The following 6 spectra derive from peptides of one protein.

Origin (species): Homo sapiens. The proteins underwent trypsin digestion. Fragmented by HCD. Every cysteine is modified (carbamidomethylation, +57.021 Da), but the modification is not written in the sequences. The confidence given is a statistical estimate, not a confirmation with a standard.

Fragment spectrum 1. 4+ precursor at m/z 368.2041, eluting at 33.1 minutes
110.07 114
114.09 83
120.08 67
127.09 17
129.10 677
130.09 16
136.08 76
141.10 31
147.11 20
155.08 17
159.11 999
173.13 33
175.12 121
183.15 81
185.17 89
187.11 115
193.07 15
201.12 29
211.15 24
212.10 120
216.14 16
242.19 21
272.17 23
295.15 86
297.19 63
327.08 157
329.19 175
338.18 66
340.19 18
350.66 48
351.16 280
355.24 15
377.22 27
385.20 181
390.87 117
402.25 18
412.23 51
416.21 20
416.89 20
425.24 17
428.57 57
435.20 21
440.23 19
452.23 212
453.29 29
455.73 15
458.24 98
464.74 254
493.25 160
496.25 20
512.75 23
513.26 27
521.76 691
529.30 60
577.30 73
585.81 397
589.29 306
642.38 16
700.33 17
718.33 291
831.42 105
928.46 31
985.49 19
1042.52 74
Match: SVIKGGPLEHNYR (high)
Matched peaks:
159.11: a2
521.76: y9 2+
585.81: y10 2+
589.29: y4
718.33: y5
464.74: y7 2+
452.23: y3
493.25: y8 2+
175.12: y1
212.10: internal GGP
390.87: y10 3+
187.11: b2
110.07: imm(H)
831.42: y6
295.15: y4 2+
183.15: internal PL-CO
136.08: imm(Y)
1042.52: y9
577.30: y10-NH3 2+
338.18: y2
428.57: y11 3+
350.66: y5-H2O 2+
928.46: y7
513.26: y9-H2O 2+ 13C
211.15: internal PL
512.75: y9-H2O 2+
242.19: internal IK
435.20: y3-NH3
416.21: y6 2+
985.49: y8
340.19: internal PLE
700.33: y5-H2O
155.08: internal GP
127.09: internal GP-CO
455.73: y7-H2O 2+

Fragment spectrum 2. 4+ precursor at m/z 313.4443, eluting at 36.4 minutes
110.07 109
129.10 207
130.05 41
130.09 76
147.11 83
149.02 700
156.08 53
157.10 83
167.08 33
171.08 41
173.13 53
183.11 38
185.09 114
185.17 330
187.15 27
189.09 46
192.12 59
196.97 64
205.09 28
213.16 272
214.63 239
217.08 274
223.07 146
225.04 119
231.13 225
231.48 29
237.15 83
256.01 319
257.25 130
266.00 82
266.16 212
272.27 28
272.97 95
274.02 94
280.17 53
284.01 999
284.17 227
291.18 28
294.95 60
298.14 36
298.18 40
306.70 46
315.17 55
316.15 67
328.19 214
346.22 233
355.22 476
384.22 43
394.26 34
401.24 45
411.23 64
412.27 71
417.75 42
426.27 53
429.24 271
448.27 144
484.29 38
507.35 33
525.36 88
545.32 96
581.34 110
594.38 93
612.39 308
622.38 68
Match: LVDTLPSIKHK (high)
Matched peaks:
355.22: y6 2+
185.17: a2
612.39: y5
213.16: b2
429.24: b4
346.22: y6-H2O 2+
284.17: y2
328.19: b3
266.16: y2-H2O
129.10: y1-H2O
110.07: imm(H)
594.38: y5-H2O
525.36: y4
237.15: y6 3+
147.11: y1
130.09: y1-NH3
412.27: y3
316.15: internal VDT
411.23: b4-H2O
280.17: internal LPS-H2O
426.27: internal PSIK
306.70: y5 2+
401.24: a4
298.18: internal LPS
298.14: internal VDT-H2O
394.26: y3-H2O
507.35: y4-H2O

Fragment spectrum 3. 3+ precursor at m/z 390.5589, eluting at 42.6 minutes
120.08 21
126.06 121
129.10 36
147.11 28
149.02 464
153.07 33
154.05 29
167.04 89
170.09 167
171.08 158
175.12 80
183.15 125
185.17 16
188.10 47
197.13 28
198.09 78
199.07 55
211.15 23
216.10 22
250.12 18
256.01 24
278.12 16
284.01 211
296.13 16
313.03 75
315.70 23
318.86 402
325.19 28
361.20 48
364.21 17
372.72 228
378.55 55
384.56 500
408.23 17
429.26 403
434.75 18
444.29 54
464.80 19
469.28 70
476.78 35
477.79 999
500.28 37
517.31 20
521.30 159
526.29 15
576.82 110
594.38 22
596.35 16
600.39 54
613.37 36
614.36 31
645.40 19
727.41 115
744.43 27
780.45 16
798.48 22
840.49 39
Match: QSPINIRWR (high)
Matched peaks:
477.79: y7 2+
384.56: precursor-H2O 3+
429.26: y6 2+
318.86: y7 3+
372.72: y5 2+
521.30: y8 2+
183.15: internal PI-CO
727.41: y5-NH3
175.12: y1
198.09: b2-H2O
469.28: y7-NH3 2+
199.07: b2-NH3
361.20: y2
188.10: a2
840.49: y6-NH3
500.28: y3-NH3
613.37: y4-NH3
325.19: internal PIN
744.43: y5
315.70: y4 2+
211.15: internal PI
216.10: b2
594.38: internal PINIR
517.31: y3
364.21: y5-NH3 2+
408.23: b4-H2O
296.13: b3-NH3
780.45: internal PINIRW

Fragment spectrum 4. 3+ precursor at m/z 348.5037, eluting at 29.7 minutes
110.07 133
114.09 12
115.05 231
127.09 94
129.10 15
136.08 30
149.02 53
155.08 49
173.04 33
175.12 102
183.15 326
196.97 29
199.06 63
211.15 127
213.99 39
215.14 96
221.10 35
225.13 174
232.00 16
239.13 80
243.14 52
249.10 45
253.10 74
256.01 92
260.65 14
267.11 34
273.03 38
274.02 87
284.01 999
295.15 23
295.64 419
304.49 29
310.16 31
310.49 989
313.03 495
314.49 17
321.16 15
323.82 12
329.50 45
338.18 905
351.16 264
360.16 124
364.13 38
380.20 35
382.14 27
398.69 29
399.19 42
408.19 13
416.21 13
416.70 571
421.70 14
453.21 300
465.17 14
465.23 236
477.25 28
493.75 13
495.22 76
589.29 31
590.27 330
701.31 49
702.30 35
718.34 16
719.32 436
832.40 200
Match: GGPLEHN[+0.9840]YR (high)
Matched peaks:
310.49: y7 3+
338.18: y2
416.70: y6 2+
719.32: y5
295.64: y4 2+
590.27: y4
183.15: internal PL-CO
453.21: y3
351.16: y5-H2O 2+
465.23: y7 2+
115.05: b2
832.40: y6
110.07: imm(H)
211.15: internal PL
360.16: y5 2+
175.12: y1
215.14: internal LE-CO
127.09: internal GP-CO
495.22: internal LEHN[+0.9840]
253.10: internal HN[+0.9840]
243.14: internal LE
701.31: y5-H2O
155.08: internal GP
249.10: internal EH-H2O
329.50: y8 3+
364.13: internal EHN[+0.9840]-H2O
380.20: internal LEH
267.11: internal EH
136.08: imm(Y)
477.25: internal PLEH
382.14: internal EHN[+0.9840]
321.16: y2-NH3
493.75: y8 2+
408.19: y6-NH3 2+

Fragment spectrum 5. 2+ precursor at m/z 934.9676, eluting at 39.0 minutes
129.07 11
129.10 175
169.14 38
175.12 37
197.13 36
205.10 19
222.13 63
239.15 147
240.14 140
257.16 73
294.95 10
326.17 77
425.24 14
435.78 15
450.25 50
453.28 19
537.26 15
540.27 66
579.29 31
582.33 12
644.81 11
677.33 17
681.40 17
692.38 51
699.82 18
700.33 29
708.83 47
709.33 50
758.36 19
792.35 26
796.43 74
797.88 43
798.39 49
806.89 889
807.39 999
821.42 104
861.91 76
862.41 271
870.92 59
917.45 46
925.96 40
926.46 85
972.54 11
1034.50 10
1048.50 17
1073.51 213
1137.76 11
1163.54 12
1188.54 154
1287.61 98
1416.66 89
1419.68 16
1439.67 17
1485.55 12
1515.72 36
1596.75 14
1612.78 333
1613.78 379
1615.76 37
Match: KQPVEVDHDQ[+0.9840]LEQFR (high)
Matched peaks:
807.39: y13 2+ 13C
806.89: y13 2+
1613.78: y13 13C
1612.78: y13
862.41: y14-NH3 2+
1073.51: y8
1188.54: y9
239.15: b2-H2O
240.14: b2-NH3
821.42: y6
1287.61: y10
1416.66: y11
926.46: precursor-NH3 2+
326.17: internal PVE
861.91: y14-H2O 2+
796.43: b7
257.16: b2
540.27: internal PVEVD
870.92: y14 2+
692.38: y5
709.33: y11 2+ 13C
450.25: y3
798.39: y13-NH3 2+
708.83: y11 2+
797.88: y13-H2O 2+
925.96: precursor-H2O 2+
169.14: internal PV-CO
175.12: y1
1515.72: y12
197.13: internal PV
579.29: y4
700.33: y11-H2O 2+ 13C
453.28: b4
758.36: y12 2+
699.82: y11-H2O 2+
1048.50: b9
681.40: b6
677.33: internal PVEVDH
1419.68: b12
537.26: y8 2+
425.24: internal PVEV
582.33: b5

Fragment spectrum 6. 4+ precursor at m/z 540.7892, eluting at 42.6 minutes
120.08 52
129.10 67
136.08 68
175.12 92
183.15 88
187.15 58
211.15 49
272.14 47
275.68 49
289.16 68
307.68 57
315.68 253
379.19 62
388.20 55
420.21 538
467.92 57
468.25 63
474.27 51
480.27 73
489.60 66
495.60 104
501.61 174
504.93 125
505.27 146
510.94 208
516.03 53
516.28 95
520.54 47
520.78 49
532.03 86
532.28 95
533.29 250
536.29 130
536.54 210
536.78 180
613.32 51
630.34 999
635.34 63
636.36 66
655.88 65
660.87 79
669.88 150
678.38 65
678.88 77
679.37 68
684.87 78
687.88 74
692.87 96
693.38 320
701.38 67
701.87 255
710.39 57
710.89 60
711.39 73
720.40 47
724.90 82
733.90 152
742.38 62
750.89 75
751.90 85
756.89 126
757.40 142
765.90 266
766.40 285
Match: EKRM[+15.9949]VDNFRPLQPLMNR (high)
Matched peaks:
630.34: y5
420.21: y3
693.38: y11 2+
766.40: b12 2+ 13C
765.90: b12 2+
701.87: b11 2+
315.68: y5 2+
533.29: y4
536.54: precursor-NH3 4+
510.94: b12 3+
536.78: precursor-NH3 4+ 13C
757.40: b12-NH3 2+
536.29: precursor-H2O 4+
756.89: b12-H2O 2+
692.87: b11-H2O 2+
175.12: y1
183.15: internal PL-CO
684.87: y11-NH3 2+
750.89: y12 2+
289.16: y2
636.36: y10 2+
468.25: b11 3+
742.38: y12-NH3 2+
379.19: b6-H2O 2+
388.20: b6 2+
120.08: imm(F)
613.32: y5-NH3
211.15: internal PL
272.14: y2-NH3

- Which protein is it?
  Carbonic anhydrase 5B, mitochondrial (CA5B, Q9Y2D0).

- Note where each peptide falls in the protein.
  QSPINIRWR (64-72), SVIKGGPLEHNYR (113-125), GGPLEHNYR (117-125), LVDTLPSIKHK (196-206), KQPVEVDHDQLEQFR (249-263), EKRMVDNFRPLQPLMNR (274-290).

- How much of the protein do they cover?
  The coverage comes to 65 of 317 residues, or 21%.